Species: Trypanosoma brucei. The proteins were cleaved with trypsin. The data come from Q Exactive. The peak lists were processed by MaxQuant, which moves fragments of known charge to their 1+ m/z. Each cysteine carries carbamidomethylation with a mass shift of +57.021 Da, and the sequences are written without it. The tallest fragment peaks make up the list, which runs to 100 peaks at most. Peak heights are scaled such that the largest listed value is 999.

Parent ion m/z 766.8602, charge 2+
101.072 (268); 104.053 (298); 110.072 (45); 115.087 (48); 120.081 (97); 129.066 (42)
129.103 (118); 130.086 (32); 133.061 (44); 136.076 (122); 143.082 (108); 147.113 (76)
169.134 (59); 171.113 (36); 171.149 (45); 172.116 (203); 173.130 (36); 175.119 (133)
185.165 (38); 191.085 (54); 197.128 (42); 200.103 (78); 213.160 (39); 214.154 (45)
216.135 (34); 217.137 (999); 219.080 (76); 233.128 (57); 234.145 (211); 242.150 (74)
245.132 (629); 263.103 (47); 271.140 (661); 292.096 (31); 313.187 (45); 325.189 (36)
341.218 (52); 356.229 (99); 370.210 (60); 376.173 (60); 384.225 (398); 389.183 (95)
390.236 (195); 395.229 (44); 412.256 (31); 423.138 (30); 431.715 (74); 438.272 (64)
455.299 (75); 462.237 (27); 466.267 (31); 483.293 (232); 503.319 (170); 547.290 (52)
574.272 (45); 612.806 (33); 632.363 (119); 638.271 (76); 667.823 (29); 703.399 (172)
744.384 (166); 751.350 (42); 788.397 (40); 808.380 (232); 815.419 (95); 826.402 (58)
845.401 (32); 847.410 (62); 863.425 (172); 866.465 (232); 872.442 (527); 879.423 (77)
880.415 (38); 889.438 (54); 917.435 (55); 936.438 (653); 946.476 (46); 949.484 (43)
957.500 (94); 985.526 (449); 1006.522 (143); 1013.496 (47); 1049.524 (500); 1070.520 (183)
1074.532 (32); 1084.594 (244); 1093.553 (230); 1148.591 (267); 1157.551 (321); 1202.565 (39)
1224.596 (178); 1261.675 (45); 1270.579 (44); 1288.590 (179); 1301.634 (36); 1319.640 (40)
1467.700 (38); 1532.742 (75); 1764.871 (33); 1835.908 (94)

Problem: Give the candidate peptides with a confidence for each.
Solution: MLMSGM(ox)YAELGVSK [99%]

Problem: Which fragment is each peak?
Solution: imm M 104.053, y1-H2O 129.103, y1-NH3 130.086, imm Y 136.076, y1 147.113, y2-H2O 216.135, a2 217.137, y2 234.145, b2 245.132, SGM(ox) internal 292.096, b3 376.173, LMSG internal 389.183, y4 390.236, MSGM(ox) internal 423.138, y5 503.319, y6 632.363, y7 703.399, y8 866.465, y10-CH4SO 1006.522, y9 1013.496, y10 1070.520, y11-CH4SO 1093.553, y11 1157.551, y12-CH4SO 1224.596, y12-H2O 1270.579, y12 1288.590

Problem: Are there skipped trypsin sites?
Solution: Missed sites: 0.

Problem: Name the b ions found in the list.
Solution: b2 and b3.

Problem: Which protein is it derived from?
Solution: Nodulin-like domain-containing protein (Tb03.26J7.120, Q580N5), residues 3 to 16.